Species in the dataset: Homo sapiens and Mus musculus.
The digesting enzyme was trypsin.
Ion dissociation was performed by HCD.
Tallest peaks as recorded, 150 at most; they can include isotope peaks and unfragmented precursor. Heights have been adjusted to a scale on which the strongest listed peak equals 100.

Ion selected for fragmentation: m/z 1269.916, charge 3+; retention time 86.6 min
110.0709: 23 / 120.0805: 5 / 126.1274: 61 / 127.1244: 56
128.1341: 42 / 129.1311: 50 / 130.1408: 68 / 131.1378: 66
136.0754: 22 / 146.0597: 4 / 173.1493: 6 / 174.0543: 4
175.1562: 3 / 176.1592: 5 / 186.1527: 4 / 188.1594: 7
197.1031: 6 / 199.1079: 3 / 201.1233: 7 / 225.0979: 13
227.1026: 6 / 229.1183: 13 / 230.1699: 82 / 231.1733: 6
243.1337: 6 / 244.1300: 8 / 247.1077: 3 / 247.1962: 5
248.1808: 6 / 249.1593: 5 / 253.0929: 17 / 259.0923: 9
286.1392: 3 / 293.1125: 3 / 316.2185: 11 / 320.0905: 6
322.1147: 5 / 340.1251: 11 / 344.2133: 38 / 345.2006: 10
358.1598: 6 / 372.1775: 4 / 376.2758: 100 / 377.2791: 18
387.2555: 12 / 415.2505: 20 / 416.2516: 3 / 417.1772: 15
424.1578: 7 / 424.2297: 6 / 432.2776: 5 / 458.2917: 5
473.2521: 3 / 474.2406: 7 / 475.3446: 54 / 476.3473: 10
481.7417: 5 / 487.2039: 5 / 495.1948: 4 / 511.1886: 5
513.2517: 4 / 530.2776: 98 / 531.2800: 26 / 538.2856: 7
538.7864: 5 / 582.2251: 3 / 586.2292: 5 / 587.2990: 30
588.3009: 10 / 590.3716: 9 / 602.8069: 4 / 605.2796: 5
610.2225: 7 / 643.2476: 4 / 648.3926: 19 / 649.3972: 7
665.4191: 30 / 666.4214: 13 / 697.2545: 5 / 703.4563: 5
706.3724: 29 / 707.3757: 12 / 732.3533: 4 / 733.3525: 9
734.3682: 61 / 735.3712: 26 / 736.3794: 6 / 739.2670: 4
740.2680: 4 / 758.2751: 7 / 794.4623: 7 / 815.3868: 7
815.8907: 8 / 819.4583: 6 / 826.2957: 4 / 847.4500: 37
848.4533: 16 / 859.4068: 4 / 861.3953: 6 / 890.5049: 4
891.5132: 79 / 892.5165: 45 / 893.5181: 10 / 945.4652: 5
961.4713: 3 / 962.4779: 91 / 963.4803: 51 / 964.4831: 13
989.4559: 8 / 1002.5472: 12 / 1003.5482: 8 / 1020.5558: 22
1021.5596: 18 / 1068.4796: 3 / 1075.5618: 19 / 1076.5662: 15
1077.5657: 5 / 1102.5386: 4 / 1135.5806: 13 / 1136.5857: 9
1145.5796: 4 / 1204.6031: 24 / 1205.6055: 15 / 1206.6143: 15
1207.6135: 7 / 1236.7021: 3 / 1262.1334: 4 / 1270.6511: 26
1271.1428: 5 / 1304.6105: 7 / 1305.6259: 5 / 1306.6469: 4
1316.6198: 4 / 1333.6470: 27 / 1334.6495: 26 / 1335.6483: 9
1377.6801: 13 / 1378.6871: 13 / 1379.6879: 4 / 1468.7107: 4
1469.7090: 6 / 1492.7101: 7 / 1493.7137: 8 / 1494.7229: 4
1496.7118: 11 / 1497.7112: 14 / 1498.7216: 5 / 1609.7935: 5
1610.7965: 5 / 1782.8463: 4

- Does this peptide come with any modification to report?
  Yes. On the peptide: a TMT 6/10/11-plex tag on the N-terminus, oxidation on M15, oxidation to kynurenine on W27 and a TMT 6/10/11-plex tag on K29.

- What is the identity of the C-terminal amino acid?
  Lysine, K.

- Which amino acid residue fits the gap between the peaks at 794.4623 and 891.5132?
  The residue matching the gap of 97.0509 is proline (P), residue mass 97.0528.

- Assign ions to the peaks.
  376.2758 = y1 +K[TMT6plex], 475.3446 = y2 +V, 665.4191 = y3 +W[Trp->Kynurenin], 794.4623 = y4 +E, 891.5132 = y5 +P, 1020.5558 = y6 +E, 1135.5806 = y7 +D, 1377.6801 = y10 +GNA, 1492.7101 = y11 +D, 815.3868 = y12^2 +H, 344.2133 = b1 +[TMT6plex]-N, 415.2505 = b2 +A, 530.2776 = b3 +D, 587.2990 = b4 +G, 734.3682 = b5 +F, 847.4500 = b6 +I, 962.4779 = b7 +D, 1075.5618 = b8 +L, 1204.6031 = b9 +E, 1333.6470 = b10 +E, 1496.7118 = b11 +Y, 1609.7935 = b12 +I, 648.3926 = y3-NH3, 1002.5472 = y6-H2O, 513.2517 = b3-NH3, 1316.6198 = b10-NH3, 316.2185 = a1, 387.2555 = a2, 706.3724 = a5, 819.4583 = a6, 1468.7107 = a11, 197.1031 = int(SH-CO), 199.1079 = int(EP-CO), 201.1233 = int(ID-CO), 225.0979 = int(SH), 227.1026 = int(EP), 229.1183 = int(ID), 243.1337 = int(LE), 253.0929 = int(HD), 259.0923 = int(EE), 286.1392 = int(IGD), 293.1125 = int(EY), 320.0905 = int(GDM[Oxidation]), 322.1147 = int(SHD-H2O), 340.1251 = int(SHD), 358.1598 = int(DLE), 372.1775 = int(LEE), 417.1772 = int(PEW[Trp->Kynurenin]), 424.1578 = int(HDGN), 487.2039 = int(DLEE), 110.0709 = imm(H), 120.0805 = imm(F), 136.0754 = imm(Y), 230.1699 = intact tag, 126.1274 = reporter, 127.1244 = reporter, 128.1341 = reporter, 129.1311 = reporter, 130.1408 = reporter, 131.1378 = reporter, 231.1733 = intact tag iso1, 377.2791 = y1 iso1, 416.2516 = b2 iso1, 476.3473 = y2 iso1, 531.2800 = b3 iso1, 588.3009 = b4 iso1, 649.3972 = y3-NH3 iso1, 666.4214 = y3 iso1, 707.3757 = a5 iso1, 735.3712 = b5 iso1, 736.3794 = b5 iso2, 815.8907 = y12^2 iso1, 848.4533 = b6 iso1, 892.5165 = y5 iso1, 893.5181 = y5 iso2, 963.4803 = b7 iso1, 964.4831 = b7 iso2, 1003.5482 = y6-H2O iso1, 1021.5596 = y6 iso1, 1076.5662 = b8 iso1, 1077.5657 = b8 iso2, 1136.5857 = y7 iso1, 1205.6055 = b9 iso1, 1206.6143 = b9 iso2, 1207.6135 = b9 iso3, 1334.6495 = b10 iso1, 1335.6483 = b10 iso2, 1378.6871 = y10 iso1, 1379.6879 = y10 iso2, 1469.7090 = a11 iso1, 1493.7137 = y11 iso1, 1494.7229 = y11 iso2, 1497.7112 = b11 iso1, 1498.7216 = b11 iso2, 1610.7965 = b12 iso1

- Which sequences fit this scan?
  [TMT6plex]-NADGFIDLEEYIGDM[Oxidation]YSHDGNADEPEW[Trp->Kynurenin]VK[TMT6plex]
Probability: 90%

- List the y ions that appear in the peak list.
  y1, y2, y3, y4, y5, y6, y7, y10, y11 and y12.